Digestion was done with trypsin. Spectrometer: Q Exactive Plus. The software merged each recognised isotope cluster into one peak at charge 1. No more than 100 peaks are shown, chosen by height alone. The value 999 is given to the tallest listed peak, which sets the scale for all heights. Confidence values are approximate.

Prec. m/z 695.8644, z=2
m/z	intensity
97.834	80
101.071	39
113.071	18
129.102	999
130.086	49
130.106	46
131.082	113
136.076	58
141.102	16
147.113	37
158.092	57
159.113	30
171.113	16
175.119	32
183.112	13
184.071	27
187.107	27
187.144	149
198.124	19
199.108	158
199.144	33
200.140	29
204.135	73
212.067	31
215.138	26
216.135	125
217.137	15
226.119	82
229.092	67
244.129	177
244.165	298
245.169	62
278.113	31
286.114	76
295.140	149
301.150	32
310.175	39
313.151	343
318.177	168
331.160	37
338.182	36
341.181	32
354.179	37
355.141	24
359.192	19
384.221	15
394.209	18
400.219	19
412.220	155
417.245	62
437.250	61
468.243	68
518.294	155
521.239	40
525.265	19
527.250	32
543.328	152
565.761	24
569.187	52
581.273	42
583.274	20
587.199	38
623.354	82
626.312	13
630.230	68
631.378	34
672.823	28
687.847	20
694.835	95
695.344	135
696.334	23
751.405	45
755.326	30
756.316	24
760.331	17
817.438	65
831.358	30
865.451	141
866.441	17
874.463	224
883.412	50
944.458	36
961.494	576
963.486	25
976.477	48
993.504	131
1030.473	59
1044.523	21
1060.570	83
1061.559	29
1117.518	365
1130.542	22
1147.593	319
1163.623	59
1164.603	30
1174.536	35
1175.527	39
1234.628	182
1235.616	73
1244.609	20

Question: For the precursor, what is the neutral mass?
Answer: M = (m/z − 1.00728) × 2 = 1389.714 Da.

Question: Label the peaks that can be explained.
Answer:
147.11  y1 +K
204.14  y2 +G
318.18  y3 +N
417.25  y4 +V
518.29  y5 +T
631.38  y6 +I
817.44  y8 +GE
874.46  y9 +G
961.49  y10 +S
1060.57  y11 +V
1147.59  y12 +S
1234.63  y13 +S
244.13  b2 +[+57.0215]-VS
331.16  b3 +S
1244.61  b13
130.09  y1-NH3
187.11  y2-NH3
301.15  y3-NH3
400.22  y4-NH3
226.12  b2-H2O
313.15  b3-H2O
412.22  b4-H2O
129.10  a1
216.14  a2
187.14  IT-CO internal
215.14  IT internal
130.11  a1+i
217.14  a2+i

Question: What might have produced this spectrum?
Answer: [+57.0215]-VSSVSGGEITVNGK
ID confidence: probable
Could also be: none found